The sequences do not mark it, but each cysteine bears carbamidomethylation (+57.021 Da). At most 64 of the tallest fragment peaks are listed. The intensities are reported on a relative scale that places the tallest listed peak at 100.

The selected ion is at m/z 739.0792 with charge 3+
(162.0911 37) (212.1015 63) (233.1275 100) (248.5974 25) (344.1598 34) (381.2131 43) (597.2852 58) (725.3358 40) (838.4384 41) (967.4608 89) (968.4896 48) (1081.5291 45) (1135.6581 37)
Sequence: IKEVLDLPNLIEIQTDSFK
Posterior probability: 90%
Modified residues: none; Formula: C101H167N23O32; Error: +0.5 ppm; Share of listed intensity explained: 56%; Backbone bonds with an ion: 6 of 18; Order not shown by the fragments: I1-L10, T15-D16, S17-K19
Labelled peaks:
- y3, 381.2131
- y5, 597.2852
- y6, 725.3358
- y7, 838.4384
- y8, 967.4608
- b10, 1135.6581
- int(PN), 212.1015

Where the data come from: Organisms in this study: Streptococcus pneumoniae TIGR4 and Streptococcus pneumoniae D39. The sample: strain: TIGR4; genotype: wild type; material: cell lysate; extract: size-exclusion fractions 4-5, >10 kDa, SDS-PAGE band. Protease used: trypsin. Instrument for these spectra: Q Exactive HF.